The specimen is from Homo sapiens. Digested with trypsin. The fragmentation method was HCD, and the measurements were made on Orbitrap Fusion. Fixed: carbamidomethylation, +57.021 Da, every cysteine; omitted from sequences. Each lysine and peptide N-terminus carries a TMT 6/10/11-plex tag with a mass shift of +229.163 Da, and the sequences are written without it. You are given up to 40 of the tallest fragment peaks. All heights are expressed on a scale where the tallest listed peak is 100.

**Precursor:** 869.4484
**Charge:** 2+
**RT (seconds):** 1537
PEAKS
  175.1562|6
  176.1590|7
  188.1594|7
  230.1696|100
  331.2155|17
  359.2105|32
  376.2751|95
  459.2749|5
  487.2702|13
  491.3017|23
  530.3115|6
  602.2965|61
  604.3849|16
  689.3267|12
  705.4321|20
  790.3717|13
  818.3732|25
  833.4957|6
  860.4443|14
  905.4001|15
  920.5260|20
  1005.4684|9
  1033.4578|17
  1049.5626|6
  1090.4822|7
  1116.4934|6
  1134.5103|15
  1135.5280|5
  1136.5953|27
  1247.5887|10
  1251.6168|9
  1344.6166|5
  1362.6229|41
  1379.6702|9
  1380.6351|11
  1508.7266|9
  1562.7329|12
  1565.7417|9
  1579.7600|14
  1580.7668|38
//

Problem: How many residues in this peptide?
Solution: The peptide is 11 residues long.

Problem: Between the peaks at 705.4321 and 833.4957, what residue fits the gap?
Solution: Observed 128.0636, residue mass 128.0586, matched to glutamine (Q).

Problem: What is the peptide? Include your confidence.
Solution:
1) EQDSESQTLDK (0.99)

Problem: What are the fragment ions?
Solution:
mz,ion
230.1696,intact tag
331.2155,a1
359.2105,b1
376.2751,y1
459.2749,a2
487.2702,b2
491.3017,y2
602.2965,b3
604.3849,y3
689.3267,b4
705.4321,y4
790.3717,a5
818.3732,b5
833.4957,y5
860.4443,precursor-H2O++
905.4001,b6
920.5260,y6
1005.4684,a7
1033.4578,b7
1049.5626,y7
1116.4934,b8-H2O
1134.5103,b8
1136.5953,y8
1247.5887,b9
1251.6168,y9
1344.6166,b10-H2O
1362.6229,b10
1379.6702,y10

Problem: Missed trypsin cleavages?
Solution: No.

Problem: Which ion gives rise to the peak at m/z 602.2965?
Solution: Identity of m/z 602.2965: b3 - the first 3 residues (EQD), charge 1+.